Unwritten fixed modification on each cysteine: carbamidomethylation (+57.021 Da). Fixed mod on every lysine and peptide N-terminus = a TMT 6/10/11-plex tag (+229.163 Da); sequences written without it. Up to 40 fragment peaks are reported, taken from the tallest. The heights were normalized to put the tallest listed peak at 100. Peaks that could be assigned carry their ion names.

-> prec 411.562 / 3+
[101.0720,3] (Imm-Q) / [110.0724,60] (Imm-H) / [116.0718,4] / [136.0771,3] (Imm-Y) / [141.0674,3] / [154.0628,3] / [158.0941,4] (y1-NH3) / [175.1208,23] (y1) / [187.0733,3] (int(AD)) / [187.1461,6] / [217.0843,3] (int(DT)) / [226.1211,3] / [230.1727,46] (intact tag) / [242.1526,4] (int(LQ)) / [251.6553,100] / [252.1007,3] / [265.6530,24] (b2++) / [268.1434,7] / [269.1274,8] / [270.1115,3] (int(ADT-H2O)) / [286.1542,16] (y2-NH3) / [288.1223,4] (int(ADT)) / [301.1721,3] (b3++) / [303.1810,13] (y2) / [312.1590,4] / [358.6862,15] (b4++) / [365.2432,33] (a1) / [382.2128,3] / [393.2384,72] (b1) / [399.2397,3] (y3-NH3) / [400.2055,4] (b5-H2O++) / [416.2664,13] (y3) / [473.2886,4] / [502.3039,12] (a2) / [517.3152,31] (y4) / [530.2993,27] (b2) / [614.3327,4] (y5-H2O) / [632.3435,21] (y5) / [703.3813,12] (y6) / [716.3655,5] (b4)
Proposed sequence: YHADTLQR 0.99
Cleavages seen: 7 of 7
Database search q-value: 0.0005
Protein match: Ribonuclease 3 (rnc, B8FRR9)
Residues: 24-31
Species: Desulfitobacterium hafniense
Measured neutral mass: 1231.664 Da
Order not fixed by the main ion series: none

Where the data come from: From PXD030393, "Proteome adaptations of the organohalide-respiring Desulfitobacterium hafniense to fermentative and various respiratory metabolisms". This sample is of Desulfitobacterium hafniense DCB-2 origin. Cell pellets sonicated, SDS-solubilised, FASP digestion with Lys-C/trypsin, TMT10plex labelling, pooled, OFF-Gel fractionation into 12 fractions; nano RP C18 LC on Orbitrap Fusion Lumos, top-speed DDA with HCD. The sample: strain: DCB-2; material: cells; extract: OFF-Gel peptide fraction; fraction: 09. Proteins were proteolysed with trypsin. These are HCD spectra acquired on Orbitrap Fusion Lumos.